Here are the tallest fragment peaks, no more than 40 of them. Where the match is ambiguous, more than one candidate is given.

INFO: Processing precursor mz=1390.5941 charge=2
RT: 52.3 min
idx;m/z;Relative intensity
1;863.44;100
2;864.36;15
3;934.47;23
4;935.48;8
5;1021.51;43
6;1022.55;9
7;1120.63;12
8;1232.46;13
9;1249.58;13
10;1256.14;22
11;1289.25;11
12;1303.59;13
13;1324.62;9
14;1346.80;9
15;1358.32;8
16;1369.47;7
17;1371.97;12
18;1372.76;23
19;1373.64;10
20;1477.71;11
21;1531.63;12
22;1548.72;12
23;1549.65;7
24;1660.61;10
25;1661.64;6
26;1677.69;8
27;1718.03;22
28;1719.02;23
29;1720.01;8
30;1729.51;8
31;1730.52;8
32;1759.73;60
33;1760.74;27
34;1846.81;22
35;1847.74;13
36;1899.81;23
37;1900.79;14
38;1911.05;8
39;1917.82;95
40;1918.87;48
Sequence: EEEEEEEQAEAVEEVSAPLSSNTSSA
Estimated confidence: 0.90
Chemical formula: C111H174N28O55
Monoisotopic mass: 2779.1679 Da
Precursor mass error: +2.1 ppm
Explained intensity: 75%
Backbone bonds with an ion: 8 of 25
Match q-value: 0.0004
Order not fixed by the main ion series: E1-A9, V12-E13, P18-A26
Ions assigned: 863.44 y9; 864.36 y9 isotope; 934.47 y10; 935.48 y10 isotope; 1021.51 y11; 1022.55 y11 isotope; 1120.63 y12; 1232.46 b10; 1249.58 y13; 1303.59 b11; 1477.71 y15; 1531.63 b13; 1548.72 y16; 1549.65 y16 isotope; 1660.61 b14; 1661.64 b14 isotope; 1677.69 y17; 1759.73 b15; 1760.74 b15 isotope; 1846.81 b16; 1847.74 b16 isotope; 1899.81 b17-H2O; 1917.82 b17; 1918.87 b17 isotope

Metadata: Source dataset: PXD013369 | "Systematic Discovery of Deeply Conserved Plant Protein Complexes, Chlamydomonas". Derived from Chlamydomonas reinhardtii. Recorded for this sample: run type: fraction series; material: whole cells; fraction: 50. Protease used: trypsin. Frag. method: CID. Low-resolution MS/MS; allow 0.5 m/z on fragment masses.